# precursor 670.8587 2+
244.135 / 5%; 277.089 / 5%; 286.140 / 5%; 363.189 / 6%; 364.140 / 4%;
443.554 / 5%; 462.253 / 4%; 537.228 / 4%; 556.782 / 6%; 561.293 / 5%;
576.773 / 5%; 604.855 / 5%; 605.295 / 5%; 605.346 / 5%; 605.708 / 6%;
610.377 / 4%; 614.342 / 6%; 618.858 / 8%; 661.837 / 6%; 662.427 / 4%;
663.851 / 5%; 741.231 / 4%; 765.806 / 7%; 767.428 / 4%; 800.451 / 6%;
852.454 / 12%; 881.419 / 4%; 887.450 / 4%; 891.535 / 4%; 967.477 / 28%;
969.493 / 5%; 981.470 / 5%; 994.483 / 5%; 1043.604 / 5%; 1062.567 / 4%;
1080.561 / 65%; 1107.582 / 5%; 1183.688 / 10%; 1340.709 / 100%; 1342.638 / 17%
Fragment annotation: 363.189 [y3 +ESK]; 462.253 [y4 +V]; 852.454 [y7 +GK[+58.0055]F]; 967.477 [y8 +D]; 1080.561 [y9 +I]; 1107.582 [b9]; 1062.567 [y9-H2O]; 1340.709 [parent]; 286.140 [internal IDG]
Hits: {"LFIDGK[+58.0055]FVESK": "moderate"}

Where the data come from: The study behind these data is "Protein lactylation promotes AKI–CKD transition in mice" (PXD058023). Sample species: Mus musculus. Sample conditions: material: kidney. The peptides come from proteins digested with trypsin. Analysis was carried out on timsTOF Pro. Fragment m/z values are singly charged equivalents where a charge could be assigned, and as recorded otherwise.